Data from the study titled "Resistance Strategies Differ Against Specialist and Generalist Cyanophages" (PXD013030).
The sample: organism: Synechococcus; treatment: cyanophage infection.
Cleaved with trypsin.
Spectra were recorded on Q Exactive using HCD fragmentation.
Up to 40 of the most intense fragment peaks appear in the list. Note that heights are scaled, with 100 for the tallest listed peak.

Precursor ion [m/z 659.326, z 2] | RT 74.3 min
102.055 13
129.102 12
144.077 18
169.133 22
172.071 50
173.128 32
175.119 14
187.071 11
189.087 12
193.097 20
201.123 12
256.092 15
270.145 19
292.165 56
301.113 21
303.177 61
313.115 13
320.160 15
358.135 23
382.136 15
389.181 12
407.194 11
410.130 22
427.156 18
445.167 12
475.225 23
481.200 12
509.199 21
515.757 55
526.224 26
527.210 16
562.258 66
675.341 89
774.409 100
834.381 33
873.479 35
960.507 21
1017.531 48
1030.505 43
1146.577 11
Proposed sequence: [+57.0215]-GGEGSVVLSGDQR
Certainty: 70%
Neutral mass: 1316.637 Da
Interpreted peaks: 102.055 [imm. E]; 144.077 [a2]; 172.071 [b2]; 173.128 [internal-LS-CO]; 175.119 [y1]; 187.071 [internal-GE]; 201.123 [internal-LS]; 301.113 [b3]; 303.177 [y2]; 358.135 [b4]; 427.156 [b5-H2O]; 445.167 [b5]; 475.225 [y4]; 526.224 [b6-H2O]; 562.258 [y5]; 675.341 [y6]; 774.409 [y7]; 873.479 [y8]; 960.507 [y9]; 1017.531 [y10]; 1146.577 [y11]